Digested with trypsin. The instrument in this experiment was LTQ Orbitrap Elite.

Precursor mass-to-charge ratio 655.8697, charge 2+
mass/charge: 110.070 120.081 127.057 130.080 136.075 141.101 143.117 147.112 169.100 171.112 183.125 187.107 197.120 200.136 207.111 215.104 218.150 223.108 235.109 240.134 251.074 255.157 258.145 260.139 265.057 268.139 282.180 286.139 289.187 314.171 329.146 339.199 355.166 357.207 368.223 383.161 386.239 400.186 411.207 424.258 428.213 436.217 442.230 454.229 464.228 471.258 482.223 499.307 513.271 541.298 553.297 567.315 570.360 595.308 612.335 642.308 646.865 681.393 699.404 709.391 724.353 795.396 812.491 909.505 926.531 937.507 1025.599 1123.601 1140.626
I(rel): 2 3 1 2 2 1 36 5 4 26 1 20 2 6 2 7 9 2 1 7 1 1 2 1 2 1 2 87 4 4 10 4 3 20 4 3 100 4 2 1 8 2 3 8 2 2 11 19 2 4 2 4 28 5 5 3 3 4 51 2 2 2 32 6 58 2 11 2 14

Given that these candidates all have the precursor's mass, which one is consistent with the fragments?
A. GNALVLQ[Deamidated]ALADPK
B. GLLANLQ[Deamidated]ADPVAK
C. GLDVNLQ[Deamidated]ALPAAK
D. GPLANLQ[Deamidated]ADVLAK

Answer: C, GLDVNLQ[Deamidated]ALPAAK.

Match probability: 0.99
Peak identities: 143.117 = a2, 147.112 = y1, 171.112 = b2, 187.107 = int DV-CO, 215.104 = int DV, 218.150 = y2, 240.134 = int PAA, 258.145 = a3, 282.180 = int ALP, 286.139 = b3, 289.187 = y3, 314.171 = int LQ[Deamidated]A, 329.146 = int DVN, 386.239 = y4, 428.213 = int NLQ[Deamidated]A, 442.230 = int LDVN, 482.223 = b5-NH3, 570.360 = y6, 595.308 = b6-NH3, 612.335 = b6, 646.865 = precursor-H2O²⁺, 699.404 = y7, 724.353 = b7-NH3, 812.491 = y8, 909.505 = y9-NH3, 926.531 = y9, 1025.599 = y10, 1123.601 = y11-NH3, 1140.626 = y11